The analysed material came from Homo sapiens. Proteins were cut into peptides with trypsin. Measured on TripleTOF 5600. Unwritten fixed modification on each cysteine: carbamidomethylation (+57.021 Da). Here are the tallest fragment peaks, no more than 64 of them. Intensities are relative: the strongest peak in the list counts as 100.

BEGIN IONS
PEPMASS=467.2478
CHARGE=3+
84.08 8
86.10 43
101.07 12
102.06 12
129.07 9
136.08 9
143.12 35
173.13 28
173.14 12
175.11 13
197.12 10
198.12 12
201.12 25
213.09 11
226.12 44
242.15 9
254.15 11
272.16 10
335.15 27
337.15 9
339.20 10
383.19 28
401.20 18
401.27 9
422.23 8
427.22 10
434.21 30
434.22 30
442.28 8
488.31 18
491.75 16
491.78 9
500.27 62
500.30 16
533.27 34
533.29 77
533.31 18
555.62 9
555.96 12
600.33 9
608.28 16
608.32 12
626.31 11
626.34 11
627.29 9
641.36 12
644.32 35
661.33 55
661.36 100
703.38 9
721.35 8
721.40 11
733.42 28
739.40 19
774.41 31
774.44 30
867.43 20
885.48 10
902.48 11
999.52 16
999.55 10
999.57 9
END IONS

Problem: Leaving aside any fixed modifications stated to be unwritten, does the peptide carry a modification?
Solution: Negative.

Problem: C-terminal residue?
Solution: R, arginine.

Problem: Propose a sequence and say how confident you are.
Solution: GLTEPQIQVVCR - high

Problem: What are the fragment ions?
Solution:
* 86.10 = Imm-L/I
* 101.07 = Imm-Q
* 143.12 = a2
* 254.15 = b3-H2O
* 272.16 = b3
* 335.15 = y2
* 339.20 = int. PQI
* 383.19 = b4-H2O
* 401.20 = b4
* 434.22 = y3
* 491.75 = y8-NH3 2+
* 500.27 = y8 2+
* 533.29 = y4
* 626.31 = b6
* 644.32 = y5-NH3
* 661.33 = y5
* 721.40 = b7-H2O
* 739.40 = b7
* 774.44 = y6
* 885.48 = y7-NH3
* 902.48 = y7
* 999.55 = y8